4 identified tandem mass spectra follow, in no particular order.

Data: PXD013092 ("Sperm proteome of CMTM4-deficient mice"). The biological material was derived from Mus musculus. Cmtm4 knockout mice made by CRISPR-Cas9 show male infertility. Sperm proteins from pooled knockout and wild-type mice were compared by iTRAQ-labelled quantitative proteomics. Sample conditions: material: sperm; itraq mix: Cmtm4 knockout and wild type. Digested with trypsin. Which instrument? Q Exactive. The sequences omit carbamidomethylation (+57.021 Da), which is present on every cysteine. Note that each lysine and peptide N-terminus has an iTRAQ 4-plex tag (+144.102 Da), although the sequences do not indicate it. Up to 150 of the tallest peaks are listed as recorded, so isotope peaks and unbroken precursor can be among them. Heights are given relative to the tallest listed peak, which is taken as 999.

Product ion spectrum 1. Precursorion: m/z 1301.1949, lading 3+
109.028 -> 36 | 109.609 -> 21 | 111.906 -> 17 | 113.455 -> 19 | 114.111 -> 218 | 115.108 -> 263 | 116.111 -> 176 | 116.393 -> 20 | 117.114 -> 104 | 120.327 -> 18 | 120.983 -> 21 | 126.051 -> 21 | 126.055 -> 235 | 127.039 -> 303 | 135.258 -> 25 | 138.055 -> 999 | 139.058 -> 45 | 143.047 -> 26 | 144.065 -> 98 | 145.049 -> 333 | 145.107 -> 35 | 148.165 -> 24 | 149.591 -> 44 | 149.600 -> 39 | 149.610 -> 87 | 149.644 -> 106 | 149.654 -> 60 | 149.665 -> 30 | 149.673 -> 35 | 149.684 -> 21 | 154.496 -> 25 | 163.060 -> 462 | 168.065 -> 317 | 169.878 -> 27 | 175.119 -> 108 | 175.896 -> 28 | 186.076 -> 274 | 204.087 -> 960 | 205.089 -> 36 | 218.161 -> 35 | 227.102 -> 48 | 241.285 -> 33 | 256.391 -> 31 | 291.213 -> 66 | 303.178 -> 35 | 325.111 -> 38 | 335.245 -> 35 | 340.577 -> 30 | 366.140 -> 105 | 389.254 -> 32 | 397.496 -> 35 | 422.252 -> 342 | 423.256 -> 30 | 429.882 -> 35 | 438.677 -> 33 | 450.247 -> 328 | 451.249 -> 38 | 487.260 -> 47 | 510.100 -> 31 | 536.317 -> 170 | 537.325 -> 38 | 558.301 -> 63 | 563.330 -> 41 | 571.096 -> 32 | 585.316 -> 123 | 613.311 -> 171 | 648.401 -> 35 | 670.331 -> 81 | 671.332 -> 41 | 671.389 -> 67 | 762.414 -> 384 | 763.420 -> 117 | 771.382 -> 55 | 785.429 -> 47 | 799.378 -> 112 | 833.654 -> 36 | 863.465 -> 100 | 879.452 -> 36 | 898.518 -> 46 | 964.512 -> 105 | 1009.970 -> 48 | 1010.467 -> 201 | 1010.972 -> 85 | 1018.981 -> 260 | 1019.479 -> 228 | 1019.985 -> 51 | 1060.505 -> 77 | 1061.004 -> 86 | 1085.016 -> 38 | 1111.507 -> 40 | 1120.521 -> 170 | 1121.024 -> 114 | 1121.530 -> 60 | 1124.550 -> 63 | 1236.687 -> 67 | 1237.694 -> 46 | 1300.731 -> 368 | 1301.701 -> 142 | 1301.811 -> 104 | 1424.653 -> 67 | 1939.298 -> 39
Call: TGFYGEN[Glycan:HexNAc2Hex9]CTTPEFLTR
Confidence: very likely
Other possibilities: none
Elemental formula: C157[13C]3H249N24[15N]O84S
Cleavages seen: 12 of 15
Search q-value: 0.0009
Labelled peaks: 114.11 = reporter, 115.11 = reporter, 116.11 = reporter, 117.11 = reporter, 138.06 = HexNAc fragment oxonium, 139.06 = HexNAc fragment oxonium+i, 144.07 = HexNAc fragment oxonium, 168.07 = HexNAc-2H2O oxonium, 175.12 = y1, 186.08 = HexNAc-H2O oxonium, 204.09 = HexNAc oxonium, 205.09 = HexNAc oxonium+i, 218.16 = a1, 227.10 = int PE, 303.18 = b2, 366.14 = HexHexNAc oxonium, 389.25 = y3, 422.25 = a3, 423.26 = a3+i, 450.25 = b3, 451.25 = b3+i, 536.32 = y4, 537.33 = y4+i, 585.32 = a4, 613.31 = b4, 670.33 = b5, 671.33 = b5+i, 762.41 = y6, 763.42 = y6+i, 771.38 = a6, 799.38 = b6, 863.47 = y7, 964.51 = y8, 1018.98 = Y0²⁺, 1019.48 = Y0²⁺+i, 1019.99 = Y0²⁺+2i, 1120.52 = Y1²⁺, 1121.02 = Y1²⁺+i, 1121.53 = Y1²⁺+2i, 1124.55 = y9, 1424.65 = y12

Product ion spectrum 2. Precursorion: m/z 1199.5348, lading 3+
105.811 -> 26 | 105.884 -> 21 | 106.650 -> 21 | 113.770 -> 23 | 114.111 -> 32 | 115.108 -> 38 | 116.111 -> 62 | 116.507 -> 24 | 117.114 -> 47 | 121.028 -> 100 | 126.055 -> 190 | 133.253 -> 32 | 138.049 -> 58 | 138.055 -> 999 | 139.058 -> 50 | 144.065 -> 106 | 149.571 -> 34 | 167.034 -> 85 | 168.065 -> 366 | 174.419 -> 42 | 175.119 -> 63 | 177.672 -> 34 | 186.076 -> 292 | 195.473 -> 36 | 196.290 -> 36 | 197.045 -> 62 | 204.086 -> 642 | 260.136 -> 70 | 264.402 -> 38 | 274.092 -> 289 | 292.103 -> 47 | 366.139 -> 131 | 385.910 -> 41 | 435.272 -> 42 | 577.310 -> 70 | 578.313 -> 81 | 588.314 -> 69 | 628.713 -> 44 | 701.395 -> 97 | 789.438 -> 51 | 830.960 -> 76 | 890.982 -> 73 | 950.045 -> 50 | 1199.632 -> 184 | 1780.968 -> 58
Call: DITNLINNTFIR plus an N-glycan near 2019 Da; its composition is open
Confidence: very likely
Other possibilities: none
Labelled peaks: 114.11 = reporter, 115.11 = reporter, 116.11 = reporter, 117.11 = reporter, 138.06 = HexNAc fragment oxonium, 139.06 = HexNAc fragment oxonium+i, 144.07 = HexNAc fragment oxonium, 168.07 = HexNAc-2H2O oxonium, 175.12 = y1, 186.08 = HexNAc-H2O oxonium, 204.09 = HexNAc oxonium, 260.14 = b1, 274.09 = NeuAc-H2O oxonium, 292.10 = NeuAc oxonium, 366.14 = HexHexNAc oxonium, 435.27 = y3, 588.31 = b4, 701.40 = b5, 789.44 = Y0²⁺, 890.98 = Y1²⁺, 1780.97 = Y1

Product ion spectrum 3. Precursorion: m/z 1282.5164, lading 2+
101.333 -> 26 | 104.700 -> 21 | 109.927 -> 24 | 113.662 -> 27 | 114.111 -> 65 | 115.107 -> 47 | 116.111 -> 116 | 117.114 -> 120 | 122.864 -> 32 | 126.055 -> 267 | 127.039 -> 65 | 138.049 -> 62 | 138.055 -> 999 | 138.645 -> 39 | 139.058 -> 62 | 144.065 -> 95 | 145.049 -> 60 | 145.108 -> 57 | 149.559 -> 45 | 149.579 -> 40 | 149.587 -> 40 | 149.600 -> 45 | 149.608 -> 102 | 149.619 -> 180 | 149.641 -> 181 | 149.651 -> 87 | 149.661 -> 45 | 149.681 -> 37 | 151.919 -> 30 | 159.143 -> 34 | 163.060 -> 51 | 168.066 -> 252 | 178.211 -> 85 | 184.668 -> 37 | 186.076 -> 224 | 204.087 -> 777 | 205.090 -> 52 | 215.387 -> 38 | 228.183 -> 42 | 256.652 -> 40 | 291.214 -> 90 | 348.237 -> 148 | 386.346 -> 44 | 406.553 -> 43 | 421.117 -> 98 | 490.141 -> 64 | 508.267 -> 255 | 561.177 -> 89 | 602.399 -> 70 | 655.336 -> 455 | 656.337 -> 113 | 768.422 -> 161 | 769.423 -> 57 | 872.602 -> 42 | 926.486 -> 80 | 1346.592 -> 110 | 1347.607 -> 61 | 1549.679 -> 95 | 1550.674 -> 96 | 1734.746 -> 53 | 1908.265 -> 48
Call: YECN[Glycan:HexNAc2Hex5]QCGK at M+1
Confidence: very likely
Other possibilities: none
Elemental formula: C95[13C]6H163N17[15N]2O53S2
Cleavages seen: 3 of 7
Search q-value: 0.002
Labelled peaks: 114.11 = reporter, 115.11 = reporter, 116.11 = reporter, 117.11 = reporter, 138.06 = HexNAc fragment oxonium, 139.06 = HexNAc fragment oxonium+i, 144.07 = HexNAc fragment oxonium, 145.11 = tag ion, 168.07 = HexNAc-2H2O oxonium, 186.08 = HexNAc-H2O oxonium, 204.09 = HexNAc oxonium, 205.09 = HexNAc oxonium+i, 291.21 = y1, 348.24 = y2, 508.27 = y3, 1346.59 = Y0, 1347.61 = Y0+i, 1549.68 = Y1, 1550.67 = Y1+i

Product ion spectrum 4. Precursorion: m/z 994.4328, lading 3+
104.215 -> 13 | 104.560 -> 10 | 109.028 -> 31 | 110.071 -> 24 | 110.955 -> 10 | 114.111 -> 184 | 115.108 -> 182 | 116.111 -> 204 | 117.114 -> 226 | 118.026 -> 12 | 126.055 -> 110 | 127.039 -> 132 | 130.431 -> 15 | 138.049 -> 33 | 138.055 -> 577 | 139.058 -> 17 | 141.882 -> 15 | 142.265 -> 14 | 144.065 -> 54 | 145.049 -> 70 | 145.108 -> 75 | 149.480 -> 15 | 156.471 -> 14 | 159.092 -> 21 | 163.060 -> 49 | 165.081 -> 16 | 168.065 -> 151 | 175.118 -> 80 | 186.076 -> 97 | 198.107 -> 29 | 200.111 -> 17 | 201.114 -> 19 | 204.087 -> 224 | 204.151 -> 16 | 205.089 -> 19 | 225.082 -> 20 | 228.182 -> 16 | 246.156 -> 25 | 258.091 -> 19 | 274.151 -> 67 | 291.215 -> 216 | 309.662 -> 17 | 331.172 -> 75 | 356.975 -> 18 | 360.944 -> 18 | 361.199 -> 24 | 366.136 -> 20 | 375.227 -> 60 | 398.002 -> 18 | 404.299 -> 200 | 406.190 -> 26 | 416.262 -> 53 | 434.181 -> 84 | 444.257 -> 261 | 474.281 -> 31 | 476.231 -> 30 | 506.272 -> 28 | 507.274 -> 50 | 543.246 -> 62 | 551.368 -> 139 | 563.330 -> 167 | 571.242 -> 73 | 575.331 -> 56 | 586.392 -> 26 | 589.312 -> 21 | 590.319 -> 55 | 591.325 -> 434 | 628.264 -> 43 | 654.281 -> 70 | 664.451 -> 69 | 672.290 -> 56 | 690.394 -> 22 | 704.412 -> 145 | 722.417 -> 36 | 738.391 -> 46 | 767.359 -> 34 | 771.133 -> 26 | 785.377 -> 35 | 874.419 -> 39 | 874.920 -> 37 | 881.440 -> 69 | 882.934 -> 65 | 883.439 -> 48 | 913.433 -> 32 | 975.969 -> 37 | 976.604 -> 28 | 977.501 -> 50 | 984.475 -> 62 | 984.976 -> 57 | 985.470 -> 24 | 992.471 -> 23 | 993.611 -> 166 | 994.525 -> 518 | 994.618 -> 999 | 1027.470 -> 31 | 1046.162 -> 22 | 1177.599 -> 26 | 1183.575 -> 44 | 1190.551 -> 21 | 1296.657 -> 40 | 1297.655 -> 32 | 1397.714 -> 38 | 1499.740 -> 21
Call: ECHTIQN[Glycan:HexNAc2Hex5]YTLWR
Confidence: very likely
Other possibilities: none
Elemental formula: C121[13C]3H193N24[15N]O57S
Cleavages seen: 11 of 11
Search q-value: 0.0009
Labelled peaks: 110.07 = immonium H, 114.11 = reporter, 115.11 = reporter, 116.11 = reporter, 117.11 = reporter, 138.06 = HexNAc fragment oxonium, 139.06 = HexNAc fragment oxonium+i, 144.07 = HexNAc fragment oxonium, 145.11 = tag ion, 159.09 = immonium W, 168.07 = HexNAc-2H2O oxonium, 175.12 = y1, 186.08 = HexNAc-H2O oxonium, 204.09 = HexNAc oxonium, 205.09 = HexNAc oxonium+i, 246.16 = a1, 274.15 = b1, 361.20 = y2, 366.14 = HexHexNAc oxonium, 406.19 = a2, 434.18 = b2, 474.28 = y3, 543.25 = a3, 571.24 = b3, 575.33 = y4, 589.31 = y9-NH3²⁺, 654.28 = b4-H2O, 672.29 = b4, 738.39 = y5, 767.36 = b5-H2O, 785.38 = b5, 882.93 = Y0²⁺, 883.44 = Y0²⁺+i, 913.43 = b6, 984.48 = Y1²⁺, 984.98 = Y1²⁺+i, 985.47 = Y1²⁺+2i, 1027.47 = b7, 1177.60 = y9-NH3, 1190.55 = b8